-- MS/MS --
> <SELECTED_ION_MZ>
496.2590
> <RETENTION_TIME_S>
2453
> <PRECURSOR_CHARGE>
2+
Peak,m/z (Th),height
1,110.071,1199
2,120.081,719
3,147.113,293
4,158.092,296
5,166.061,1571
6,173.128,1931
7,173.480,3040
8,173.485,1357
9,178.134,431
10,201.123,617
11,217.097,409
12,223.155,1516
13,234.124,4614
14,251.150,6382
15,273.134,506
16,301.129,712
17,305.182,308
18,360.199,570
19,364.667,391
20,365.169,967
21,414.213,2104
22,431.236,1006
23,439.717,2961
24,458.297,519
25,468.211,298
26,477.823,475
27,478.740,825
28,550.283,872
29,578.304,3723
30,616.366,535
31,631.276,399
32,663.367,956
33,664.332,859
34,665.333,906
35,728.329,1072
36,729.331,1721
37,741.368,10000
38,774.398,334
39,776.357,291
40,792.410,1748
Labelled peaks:
- 360.199: y4
- 431.236: y5 +A
- 578.304: y6 +F
- 741.368: y7 +Y
- 439.717: y8²⁺ +H
- 251.150: b2 +LH
- 414.213: b3 +Y
- 158.092: y1-NH3
- 223.155: a2
- 273.134: HY-CO internal
- 301.129: HY internal
- 110.071: imm(H)
- 120.081: imm(F)
Candidate peptides:
  LHYFAGAGR: almost certain
Modifications: none | Molecular formula: C46H66N14O11 | Precursor mass error: -0.1 ppm | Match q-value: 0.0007 | Protein: Uncharacterized protein (CHLRE_16g682725v5, A8JBB4) | Position in protein: 5-13 | Organism: Chlamydomonas reinhardtii

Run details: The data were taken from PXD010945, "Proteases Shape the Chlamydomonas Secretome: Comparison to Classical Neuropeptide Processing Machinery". The sample was prepared from Chlamydomonas reinhardtii. The sample: material: soluble secretome of mating gametes; extract: SDS-PAGE gel slice, tryptic digest. The digestion used trypsin. The instrument was Orbitrap Fusion, and the fragmentation method was HCD.